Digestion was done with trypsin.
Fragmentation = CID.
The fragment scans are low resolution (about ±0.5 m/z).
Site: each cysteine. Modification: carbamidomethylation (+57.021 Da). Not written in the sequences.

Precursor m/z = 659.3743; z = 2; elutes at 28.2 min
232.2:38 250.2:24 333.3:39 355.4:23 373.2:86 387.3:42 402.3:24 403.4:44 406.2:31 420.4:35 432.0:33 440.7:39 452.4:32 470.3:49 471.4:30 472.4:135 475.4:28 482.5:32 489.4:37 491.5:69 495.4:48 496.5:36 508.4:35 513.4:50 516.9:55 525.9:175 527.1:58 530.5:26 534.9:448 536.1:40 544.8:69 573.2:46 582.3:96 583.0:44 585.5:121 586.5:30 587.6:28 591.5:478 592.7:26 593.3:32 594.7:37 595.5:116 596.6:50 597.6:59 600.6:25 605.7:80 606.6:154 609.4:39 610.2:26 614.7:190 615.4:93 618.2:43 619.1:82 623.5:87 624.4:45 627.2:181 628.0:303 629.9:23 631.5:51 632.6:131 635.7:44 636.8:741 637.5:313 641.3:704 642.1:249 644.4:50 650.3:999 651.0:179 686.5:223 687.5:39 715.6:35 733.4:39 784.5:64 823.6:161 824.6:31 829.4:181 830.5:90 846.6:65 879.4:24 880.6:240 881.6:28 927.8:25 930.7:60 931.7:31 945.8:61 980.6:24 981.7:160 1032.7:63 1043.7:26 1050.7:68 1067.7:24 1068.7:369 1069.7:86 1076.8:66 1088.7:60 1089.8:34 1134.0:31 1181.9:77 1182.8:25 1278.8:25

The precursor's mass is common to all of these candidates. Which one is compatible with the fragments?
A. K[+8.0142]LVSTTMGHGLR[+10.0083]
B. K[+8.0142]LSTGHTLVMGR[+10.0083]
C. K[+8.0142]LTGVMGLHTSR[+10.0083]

Choice B (K[+8.0142]LSTGHTLVMGR[+10.0083]). Counting the matched b and y ions gives 8 for A, 21 for B and 10 for C.

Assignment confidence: very strong
Ion assignments: p-H2O++ 650.3, y11++ 591.5, y10++ 534.9, y10 1068.7, y8 880.6, y6 686.5, y10-H2O++ 525.9, y7 823.6, y9 981.7, y4 472.4, b6 632.6, y5 585.5, b6-NH3 615.4, y10 M+1 1069.7, y3 373.2, y10-H2O 1050.7, b10 1076.8, b8 846.6, b9 945.8, b5 495.4, b7 733.4, y6 M+1 687.5, b2-H2O 232.2, b7-H2O 715.6, b4-H2O 420.4, y7 M+1 824.6, y5 M+1 586.5, y8 M+1 881.6, y3-H2O 355.4